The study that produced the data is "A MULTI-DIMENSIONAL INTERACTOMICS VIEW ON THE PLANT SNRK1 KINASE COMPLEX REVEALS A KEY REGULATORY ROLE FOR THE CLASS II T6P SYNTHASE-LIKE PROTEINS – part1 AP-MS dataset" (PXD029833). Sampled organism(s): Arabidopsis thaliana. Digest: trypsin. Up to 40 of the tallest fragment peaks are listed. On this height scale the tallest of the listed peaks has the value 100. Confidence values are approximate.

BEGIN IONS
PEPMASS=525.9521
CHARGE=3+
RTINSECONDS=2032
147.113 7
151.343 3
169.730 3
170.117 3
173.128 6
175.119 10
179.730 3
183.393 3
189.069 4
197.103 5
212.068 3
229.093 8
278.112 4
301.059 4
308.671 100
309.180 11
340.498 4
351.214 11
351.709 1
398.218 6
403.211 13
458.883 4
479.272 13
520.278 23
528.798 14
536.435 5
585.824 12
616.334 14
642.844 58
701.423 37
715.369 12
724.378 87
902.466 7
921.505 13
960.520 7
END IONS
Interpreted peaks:
| m/z | ion |
|---|---|
| 175.119 | y1 |
| 229.093 | int NN |
| 278.112 | int YN |
| 308.671 | y5++ |
| 403.211 | y3 |
| 479.272 | y8++ |
| 520.278 | precursor-NH3+++ |
| 528.798 | y9++ |
| 585.824 | y10++ |
| 616.334 | y5 |
| 642.844 | y11++ |
| 715.369 | b6-NH3 |
| 724.378 | y12++ |
| 960.520 | b8 |
Leading candidate: KYNNVLLDGRPMR 99%
PTMs: none
Intensity explained: 73%
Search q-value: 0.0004